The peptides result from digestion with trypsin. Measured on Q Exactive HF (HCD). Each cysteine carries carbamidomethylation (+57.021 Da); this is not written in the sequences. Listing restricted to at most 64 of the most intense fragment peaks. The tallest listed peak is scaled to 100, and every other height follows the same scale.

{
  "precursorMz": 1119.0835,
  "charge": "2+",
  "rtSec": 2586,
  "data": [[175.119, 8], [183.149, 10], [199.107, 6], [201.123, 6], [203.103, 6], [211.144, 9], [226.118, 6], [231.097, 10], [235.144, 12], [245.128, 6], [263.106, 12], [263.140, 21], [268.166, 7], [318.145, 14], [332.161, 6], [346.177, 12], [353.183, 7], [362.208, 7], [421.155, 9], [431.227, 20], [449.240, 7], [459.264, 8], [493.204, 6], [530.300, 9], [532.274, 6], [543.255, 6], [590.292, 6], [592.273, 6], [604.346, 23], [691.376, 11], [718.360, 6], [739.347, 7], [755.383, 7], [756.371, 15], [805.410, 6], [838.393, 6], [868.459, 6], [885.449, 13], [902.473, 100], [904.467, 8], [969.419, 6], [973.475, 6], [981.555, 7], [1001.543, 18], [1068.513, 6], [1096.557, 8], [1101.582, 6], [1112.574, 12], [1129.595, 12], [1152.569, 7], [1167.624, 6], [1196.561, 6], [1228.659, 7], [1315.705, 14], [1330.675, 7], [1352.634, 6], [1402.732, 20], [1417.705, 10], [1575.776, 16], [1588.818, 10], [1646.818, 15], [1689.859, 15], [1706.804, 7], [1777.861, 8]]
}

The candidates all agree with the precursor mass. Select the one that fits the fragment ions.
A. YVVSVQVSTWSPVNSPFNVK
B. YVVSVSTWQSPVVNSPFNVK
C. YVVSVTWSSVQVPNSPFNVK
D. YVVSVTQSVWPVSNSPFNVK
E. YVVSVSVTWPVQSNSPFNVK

Option C.

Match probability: 99%
Labelled peaks:
int VT: 201.12
a2: 235.14
b2-H2O: 245.13
b2: 263.14
int SPF: 332.16
b3: 362.21
b4-H2O: 431.23
b4: 449.24
b5-H2O: 530.30
int PNSPF: 543.26
y5: 604.35
y6: 691.38
y8-NH3: 885.45
y8: 902.47
b8-H2O: 904.47
y9: 1001.54
y10-NH3: 1112.57
y10: 1129.60
y11: 1228.66
y12: 1315.71
y13: 1402.73
y14: 1588.82
y15: 1689.86